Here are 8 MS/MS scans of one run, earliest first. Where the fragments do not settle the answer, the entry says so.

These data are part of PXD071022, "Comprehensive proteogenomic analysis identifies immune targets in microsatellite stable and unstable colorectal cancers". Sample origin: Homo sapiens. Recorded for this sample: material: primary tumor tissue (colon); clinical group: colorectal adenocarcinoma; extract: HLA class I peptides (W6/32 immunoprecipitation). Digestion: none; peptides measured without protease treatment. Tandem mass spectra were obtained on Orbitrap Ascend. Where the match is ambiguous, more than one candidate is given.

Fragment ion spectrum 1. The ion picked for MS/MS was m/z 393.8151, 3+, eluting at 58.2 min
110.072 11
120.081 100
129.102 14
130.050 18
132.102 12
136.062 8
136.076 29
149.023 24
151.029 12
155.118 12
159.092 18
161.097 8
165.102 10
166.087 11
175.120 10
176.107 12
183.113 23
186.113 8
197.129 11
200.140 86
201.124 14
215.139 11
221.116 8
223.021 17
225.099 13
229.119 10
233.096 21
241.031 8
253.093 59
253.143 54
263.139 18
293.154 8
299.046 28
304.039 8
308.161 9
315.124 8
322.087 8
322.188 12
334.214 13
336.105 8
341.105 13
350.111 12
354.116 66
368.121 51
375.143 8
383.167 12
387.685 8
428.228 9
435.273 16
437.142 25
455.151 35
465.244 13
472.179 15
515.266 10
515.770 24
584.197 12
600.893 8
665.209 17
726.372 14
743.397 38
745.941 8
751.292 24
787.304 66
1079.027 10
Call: unidentified

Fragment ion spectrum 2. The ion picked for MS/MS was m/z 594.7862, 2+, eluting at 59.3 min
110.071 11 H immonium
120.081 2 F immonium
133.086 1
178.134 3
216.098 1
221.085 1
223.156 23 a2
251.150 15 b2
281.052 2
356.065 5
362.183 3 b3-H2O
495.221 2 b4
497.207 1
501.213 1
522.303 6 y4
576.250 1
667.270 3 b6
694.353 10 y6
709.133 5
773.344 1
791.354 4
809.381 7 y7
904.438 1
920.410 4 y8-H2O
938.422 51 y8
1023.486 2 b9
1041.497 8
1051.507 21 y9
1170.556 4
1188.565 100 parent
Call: HIEDGDSIRF [0.99]
Taxon: Homo sapiens | Residues the ladder does not order: G5-D6, S7-R9

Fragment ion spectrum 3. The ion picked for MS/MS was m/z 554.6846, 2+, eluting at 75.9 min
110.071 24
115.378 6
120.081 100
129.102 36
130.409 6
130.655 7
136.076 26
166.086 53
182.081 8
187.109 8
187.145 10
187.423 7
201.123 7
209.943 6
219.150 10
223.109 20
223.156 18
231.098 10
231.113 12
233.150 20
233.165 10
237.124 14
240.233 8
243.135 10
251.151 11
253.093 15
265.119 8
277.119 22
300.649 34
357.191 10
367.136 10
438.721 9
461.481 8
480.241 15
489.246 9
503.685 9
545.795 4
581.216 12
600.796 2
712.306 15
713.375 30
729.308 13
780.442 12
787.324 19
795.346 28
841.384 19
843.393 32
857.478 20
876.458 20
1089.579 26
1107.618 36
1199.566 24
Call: no confident match

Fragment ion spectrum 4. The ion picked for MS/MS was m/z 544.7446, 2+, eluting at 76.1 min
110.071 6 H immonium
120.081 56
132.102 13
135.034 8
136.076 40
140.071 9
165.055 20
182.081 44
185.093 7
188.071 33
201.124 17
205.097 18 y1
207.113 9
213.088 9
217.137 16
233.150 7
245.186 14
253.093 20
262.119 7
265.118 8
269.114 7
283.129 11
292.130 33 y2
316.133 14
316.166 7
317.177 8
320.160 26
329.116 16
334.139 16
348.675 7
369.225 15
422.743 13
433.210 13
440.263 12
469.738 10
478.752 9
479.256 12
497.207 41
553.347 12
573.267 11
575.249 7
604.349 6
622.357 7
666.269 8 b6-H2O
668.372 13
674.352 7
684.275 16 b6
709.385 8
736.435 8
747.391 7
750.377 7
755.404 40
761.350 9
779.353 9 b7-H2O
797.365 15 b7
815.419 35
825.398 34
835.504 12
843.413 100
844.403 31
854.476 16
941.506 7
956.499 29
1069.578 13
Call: EHSMQALSW [0.60]

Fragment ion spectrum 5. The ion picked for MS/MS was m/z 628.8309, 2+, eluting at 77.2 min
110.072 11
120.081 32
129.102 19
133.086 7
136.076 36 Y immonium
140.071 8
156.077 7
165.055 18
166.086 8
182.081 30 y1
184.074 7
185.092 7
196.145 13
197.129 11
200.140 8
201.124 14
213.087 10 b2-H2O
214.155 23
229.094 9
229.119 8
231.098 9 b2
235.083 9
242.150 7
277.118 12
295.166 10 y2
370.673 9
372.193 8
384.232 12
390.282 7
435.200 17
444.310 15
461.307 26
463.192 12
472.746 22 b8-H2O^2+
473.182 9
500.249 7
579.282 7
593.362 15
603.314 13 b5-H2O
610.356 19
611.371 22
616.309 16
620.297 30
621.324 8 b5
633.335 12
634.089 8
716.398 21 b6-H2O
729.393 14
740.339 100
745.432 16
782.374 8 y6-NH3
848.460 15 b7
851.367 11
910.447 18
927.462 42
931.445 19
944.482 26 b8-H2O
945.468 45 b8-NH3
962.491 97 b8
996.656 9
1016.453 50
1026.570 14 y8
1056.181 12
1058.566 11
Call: ETVKYLNNLY [0.95]
Taxon: Homo sapiens | Residues the ladder does not order: E1-T2, V3-Y5, L6-N7

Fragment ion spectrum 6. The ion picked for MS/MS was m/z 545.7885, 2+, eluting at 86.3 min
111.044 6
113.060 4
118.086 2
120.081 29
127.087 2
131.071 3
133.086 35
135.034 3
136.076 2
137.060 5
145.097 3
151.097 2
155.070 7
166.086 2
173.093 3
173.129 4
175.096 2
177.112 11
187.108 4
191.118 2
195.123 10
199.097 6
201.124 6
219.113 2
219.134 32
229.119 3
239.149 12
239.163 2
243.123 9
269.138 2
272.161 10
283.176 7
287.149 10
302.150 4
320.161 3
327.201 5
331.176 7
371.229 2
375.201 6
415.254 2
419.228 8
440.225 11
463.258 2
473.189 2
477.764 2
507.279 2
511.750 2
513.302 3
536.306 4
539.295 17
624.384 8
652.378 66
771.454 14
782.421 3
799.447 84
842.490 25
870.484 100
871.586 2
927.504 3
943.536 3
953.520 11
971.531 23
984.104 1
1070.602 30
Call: not identified

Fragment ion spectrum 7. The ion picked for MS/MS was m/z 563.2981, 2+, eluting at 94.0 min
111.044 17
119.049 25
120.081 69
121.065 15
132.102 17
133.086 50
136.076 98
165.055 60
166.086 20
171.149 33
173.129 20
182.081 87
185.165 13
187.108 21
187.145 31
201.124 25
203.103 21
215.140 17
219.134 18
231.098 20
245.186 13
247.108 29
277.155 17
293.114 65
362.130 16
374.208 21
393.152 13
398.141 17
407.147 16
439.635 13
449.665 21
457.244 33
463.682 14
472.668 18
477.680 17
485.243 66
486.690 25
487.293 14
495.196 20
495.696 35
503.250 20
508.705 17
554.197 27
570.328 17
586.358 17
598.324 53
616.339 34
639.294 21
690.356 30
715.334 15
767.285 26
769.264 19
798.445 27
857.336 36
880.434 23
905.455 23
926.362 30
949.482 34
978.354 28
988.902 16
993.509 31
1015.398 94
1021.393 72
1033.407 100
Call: unknown

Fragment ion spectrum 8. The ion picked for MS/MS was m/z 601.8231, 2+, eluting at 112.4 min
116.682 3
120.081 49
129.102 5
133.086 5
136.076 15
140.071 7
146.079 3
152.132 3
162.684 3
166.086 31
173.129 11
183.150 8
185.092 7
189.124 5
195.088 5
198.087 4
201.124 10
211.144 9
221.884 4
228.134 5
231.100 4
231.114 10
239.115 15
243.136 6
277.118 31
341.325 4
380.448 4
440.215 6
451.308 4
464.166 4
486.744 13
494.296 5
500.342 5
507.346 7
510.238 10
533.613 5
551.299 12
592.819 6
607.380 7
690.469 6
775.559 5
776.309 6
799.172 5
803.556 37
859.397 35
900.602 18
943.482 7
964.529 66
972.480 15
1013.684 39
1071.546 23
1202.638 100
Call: none found